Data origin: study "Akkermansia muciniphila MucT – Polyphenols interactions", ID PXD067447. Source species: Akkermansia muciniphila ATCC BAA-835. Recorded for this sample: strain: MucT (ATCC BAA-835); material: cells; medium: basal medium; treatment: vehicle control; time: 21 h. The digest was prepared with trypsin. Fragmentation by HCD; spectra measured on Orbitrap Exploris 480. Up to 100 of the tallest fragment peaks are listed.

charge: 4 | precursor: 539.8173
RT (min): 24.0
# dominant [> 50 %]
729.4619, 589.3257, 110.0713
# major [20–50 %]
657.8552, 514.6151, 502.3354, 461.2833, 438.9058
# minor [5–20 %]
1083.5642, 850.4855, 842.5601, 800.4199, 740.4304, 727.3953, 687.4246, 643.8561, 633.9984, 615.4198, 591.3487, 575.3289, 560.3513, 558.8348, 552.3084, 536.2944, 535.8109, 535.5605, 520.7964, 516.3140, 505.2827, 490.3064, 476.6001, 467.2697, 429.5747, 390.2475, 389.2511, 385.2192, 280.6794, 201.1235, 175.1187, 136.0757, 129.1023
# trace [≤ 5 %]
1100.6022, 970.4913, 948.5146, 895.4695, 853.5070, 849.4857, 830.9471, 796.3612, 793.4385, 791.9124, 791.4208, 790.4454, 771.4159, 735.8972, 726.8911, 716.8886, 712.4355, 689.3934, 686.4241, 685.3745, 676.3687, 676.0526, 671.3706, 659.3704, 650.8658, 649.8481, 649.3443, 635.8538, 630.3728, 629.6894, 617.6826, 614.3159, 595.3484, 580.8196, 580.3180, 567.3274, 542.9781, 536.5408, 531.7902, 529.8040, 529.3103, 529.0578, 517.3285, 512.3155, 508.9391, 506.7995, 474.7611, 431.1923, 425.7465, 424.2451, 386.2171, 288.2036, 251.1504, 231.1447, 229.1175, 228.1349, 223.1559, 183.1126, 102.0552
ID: LRDVGLRTEHHLNLLTIR, 99%
Modified residues: none | Elemental formula: C94H162N32O26 | Precursor mass error: +2.9 ppm | Share of listed intensity explained: 58% | Protein: TrkA-N domain protein (Amuc_0807, B2UQA5) | Location: 161-178 | Precursor neutral mass: 2155.240 Da
Marked peaks:
102.0552 → imm(E)
110.0713 → imm(H)
175.1187 → y1
223.1559 → int(HL-28)
228.1349 → int(LN)
251.1504 → int(HL)
288.2036 → y2
385.2192 → b3
389.2511 → y3
438.9058 → b11^3+
476.6001 → b12^3+
490.3064 → y8^2+
502.3354 → y4
514.6151 → b13^3+
520.7964 → b9^2+
535.5605 → p-17^4+
535.8109 → p-17^4+ M+1
552.3084 → b14^3+
558.8348 → y9^2+
580.3180 → b10-18^2+
580.8196 → b10-18^2+ M+1
589.3257 → b10^2+
591.3487 → y15^3+
615.4198 → y5
629.6894 → y16^3+
649.3443 → b11-17^2+
649.8481 → b11-17^2+ M+1
657.8552 → b11^2+
712.4355 → y6-17
729.4619 → y6
771.4159 → b13^2+